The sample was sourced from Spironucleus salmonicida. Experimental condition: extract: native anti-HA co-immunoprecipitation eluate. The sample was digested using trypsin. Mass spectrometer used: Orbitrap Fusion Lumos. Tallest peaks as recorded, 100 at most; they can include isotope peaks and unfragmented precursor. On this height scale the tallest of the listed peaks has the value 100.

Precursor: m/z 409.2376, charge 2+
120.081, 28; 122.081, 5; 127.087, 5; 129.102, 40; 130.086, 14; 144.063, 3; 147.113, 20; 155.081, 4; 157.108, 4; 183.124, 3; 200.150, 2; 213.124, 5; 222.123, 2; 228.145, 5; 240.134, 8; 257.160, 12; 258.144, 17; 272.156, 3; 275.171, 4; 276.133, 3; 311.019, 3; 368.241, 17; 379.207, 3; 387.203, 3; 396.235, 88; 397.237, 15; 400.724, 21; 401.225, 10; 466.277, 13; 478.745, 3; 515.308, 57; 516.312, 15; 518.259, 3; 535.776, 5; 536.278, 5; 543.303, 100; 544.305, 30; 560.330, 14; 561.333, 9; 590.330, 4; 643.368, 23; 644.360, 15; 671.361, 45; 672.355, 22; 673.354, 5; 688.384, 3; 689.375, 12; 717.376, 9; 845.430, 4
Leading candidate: RAPAFQK
Conf.: 0.90
Modified residues: none
Molecular formula: C37H60N12O9
Calculated mass: 816.4606 Da
Explained intensity: 79%
Protein match: Ribosomal protein S13 (SS50377_13328, V6LQJ8)
Position in protein: 21-27
Precursor neutral mass: 816.461 Da
Order taken from the database: R1-A2, P3-A4
Interpreted peaks: {"147.11": "y1", "275.17": "y2", "590.33": "y5", "228.15": "b2", "396.24": "b4", "543.30": "b5", "272.16": "b5^2+", "671.36": "b6", "129.10": "y1-H2O", "130.09": "y1-NH3", "257.16": "y2-H2O", "258.14": "y2-NH3", "379.21": "b4-NH3", "200.15": "a2", "368.24": "a4", "515.31": "a5", "643.37": "a6", "400.72": "precursor-NH3^2+", "240.13": "int. APA", "276.13": "int. FQ", "387.20": "int. APAF", "120.08": "imm. F", "397.24": "b4 isotope", "401.23": "precursor-NH3^2+ isotope", "516.31": "a5 isotope", "544.31": "b5 isotope"}